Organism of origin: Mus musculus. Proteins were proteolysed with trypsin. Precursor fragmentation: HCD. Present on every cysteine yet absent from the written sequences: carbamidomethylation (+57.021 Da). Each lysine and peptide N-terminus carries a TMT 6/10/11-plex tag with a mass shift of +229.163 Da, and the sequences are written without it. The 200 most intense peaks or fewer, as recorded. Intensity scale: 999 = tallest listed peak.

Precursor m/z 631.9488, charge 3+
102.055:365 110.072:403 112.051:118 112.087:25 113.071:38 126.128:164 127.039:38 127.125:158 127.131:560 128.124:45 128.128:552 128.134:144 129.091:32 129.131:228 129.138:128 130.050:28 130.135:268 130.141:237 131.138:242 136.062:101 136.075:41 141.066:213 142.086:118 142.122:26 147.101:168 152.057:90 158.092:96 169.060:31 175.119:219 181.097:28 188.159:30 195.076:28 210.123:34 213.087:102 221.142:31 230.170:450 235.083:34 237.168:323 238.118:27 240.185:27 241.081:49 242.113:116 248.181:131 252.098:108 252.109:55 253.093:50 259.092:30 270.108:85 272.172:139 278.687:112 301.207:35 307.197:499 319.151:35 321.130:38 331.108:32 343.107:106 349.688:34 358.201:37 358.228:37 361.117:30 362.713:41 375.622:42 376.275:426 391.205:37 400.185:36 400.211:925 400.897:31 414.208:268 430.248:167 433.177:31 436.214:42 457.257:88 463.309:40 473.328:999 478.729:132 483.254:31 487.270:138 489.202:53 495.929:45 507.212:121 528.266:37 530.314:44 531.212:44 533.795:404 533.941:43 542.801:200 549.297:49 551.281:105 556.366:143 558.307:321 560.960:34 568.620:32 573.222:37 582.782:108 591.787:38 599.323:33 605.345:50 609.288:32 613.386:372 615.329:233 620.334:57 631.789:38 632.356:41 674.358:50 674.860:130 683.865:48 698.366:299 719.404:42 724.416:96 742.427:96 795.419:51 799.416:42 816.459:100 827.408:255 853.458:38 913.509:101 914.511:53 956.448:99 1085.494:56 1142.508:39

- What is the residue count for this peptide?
  A total of 13 residues.

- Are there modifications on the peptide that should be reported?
  Yes, namely phosphorylation on T6 and phosphorylation on T11.

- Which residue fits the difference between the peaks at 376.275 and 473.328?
  For a gap of 97.053, the match is proline (P), with residue mass 97.053.

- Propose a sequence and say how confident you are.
  AEGAGT[+79.9663]EEEGT[+79.9663]PK, confident

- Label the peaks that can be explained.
  y1 376.28; y2 473.33; y2^2 237.17; b1 301.21; b2 430.25; b3 487.27; b4 558.31; b5 615.33; y3-98 556.37; y3-98^2 278.69; y4-98 613.39; y4-98^2 307.20; y5-98 742.43; b6-98 698.37; b7-98 827.41; b8-98 956.45; b9-98 1085.49; b10-98 1142.51; a4 530.31; immonium E 102.06; cleaved tag 230.17; reporter ion 126.13; reporter ion 127.13; reporter ion 127.13; reporter ion 128.12; reporter ion 128.13; reporter ion 128.13; reporter ion 129.13; reporter ion 129.14; reporter ion 130.14; reporter ion 130.14; reporter ion 131.14

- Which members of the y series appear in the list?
  y1 and y2.

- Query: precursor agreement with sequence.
  The deviation from the calculated m/z of 631.9477 is +1.8 ppm.